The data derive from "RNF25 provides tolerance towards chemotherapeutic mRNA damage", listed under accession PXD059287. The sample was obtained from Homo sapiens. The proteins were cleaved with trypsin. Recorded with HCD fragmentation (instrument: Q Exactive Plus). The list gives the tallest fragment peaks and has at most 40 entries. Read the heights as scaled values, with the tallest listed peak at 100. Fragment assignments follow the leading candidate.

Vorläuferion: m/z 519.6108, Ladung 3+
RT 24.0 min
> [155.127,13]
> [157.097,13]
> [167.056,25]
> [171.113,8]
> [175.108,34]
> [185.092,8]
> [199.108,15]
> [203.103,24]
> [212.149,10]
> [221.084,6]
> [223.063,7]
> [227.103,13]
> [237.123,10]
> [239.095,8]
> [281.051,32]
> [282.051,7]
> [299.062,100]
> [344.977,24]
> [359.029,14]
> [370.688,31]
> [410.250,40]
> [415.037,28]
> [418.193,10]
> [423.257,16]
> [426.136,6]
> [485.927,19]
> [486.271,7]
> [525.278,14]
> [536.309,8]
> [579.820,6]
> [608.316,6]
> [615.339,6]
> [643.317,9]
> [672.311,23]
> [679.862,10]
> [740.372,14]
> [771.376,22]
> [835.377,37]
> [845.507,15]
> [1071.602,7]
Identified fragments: y13+++ (485.927), y7++ (423.257), b2 (199.108), y7 (845.507), y1 (155.127), y12++ (679.862), a2 (171.113), y9++ (536.309), y9 (1071.602), y11++ (615.339), y10++ (579.820)
Likeliest peptide: TPEASPEPK[+8.0142]DQTLK[+8.0142]
How sure: 0.90
Mods: a heavy SILAC label on K9 and a heavy SILAC label on K14
Chemical formula: C54[13C]12H109N13[15N]4O25
Precursor mass error: +2.6 ppm
Bond coverage: 7 of 13
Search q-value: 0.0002
Source protein: 26S proteasome non-ATPase regulatory subunit 1 (PSMD1, Q99460)
Taxon: Homo sapiens
Residues whose order the peaks leave open: P6-E7, P8-L13